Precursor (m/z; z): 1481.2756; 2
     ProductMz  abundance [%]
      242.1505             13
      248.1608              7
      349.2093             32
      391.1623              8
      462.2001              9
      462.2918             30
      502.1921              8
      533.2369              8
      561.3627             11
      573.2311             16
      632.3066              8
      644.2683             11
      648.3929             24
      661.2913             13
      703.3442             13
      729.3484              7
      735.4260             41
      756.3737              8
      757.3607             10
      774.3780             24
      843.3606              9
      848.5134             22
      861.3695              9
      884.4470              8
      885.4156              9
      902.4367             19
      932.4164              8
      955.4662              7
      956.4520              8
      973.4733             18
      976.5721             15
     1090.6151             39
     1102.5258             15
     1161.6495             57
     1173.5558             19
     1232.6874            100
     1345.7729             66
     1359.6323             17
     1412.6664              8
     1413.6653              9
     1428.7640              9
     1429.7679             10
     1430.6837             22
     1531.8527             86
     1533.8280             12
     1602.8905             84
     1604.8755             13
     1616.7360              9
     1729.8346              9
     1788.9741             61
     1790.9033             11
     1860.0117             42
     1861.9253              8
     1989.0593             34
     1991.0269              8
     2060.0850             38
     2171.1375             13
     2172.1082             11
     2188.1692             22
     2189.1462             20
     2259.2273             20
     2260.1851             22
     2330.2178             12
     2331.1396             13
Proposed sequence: LQFGGEAAQAEAWAWLAANQLSSVITTK
Conf.: fairly confident
Close rivals: none
Chemical formula: C134H205N35O41
Precursor error: +11.3 ppm
Intensity explained: 81%
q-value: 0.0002
Neutral mass: 2960.537 Da
Peak assignments: 242.1505 is b2 | 248.1608 is y2 | 349.2093 is y3 | 391.1623 is internal-FGGE | 462.2918 is y4 | 561.3627 is y5 | 632.3066 is b6 | 648.3929 is y6 | 703.3442 is b7 | 735.4260 is y7 | 756.3737 is b8-H2O | 757.3607 is b8-NH3 | 774.3780 is b8 | 848.5134 is y8 | 885.4156 is b9-NH3 | 902.4367 is b9 | 955.4662 is b10-H2O | 956.4520 is b10-NH3 | 973.4733 is b10 | 976.5721 is y9 | 1090.6151 is y10 | 1102.5258 is b11 | 1161.6495 is y11 | 1173.5558 is b12 | 1232.6874 is y12 | 1345.7729 is y13 | 1359.6323 is b13 | 1412.6664 is b14-H2O | 1413.6653 is b14-H2O 13C | 1430.6837 is b14 | 1531.8527 is y14 | 1602.8905 is y15 | 1616.7360 is b15 | 1729.8346 is b16 | 1788.9741 is y16 | 1860.0117 is y17 | 1989.0593 is y18 | 2060.0850 is y19 | 2171.1375 is y20-NH3 | 2188.1692 is y20 | 2330.2178 is y22

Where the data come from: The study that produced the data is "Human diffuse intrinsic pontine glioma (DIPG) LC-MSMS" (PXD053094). Species of origin: Homo sapiens. The sample: material: anti-Flag immunoprecipitate from whole-cell lysate; extract: Flag affinity pull-down, SDS-PAGE gel bands. The proteins had been digested by trypsin. The spectra come from Q Exactive HF, and fragmentation was by HCD.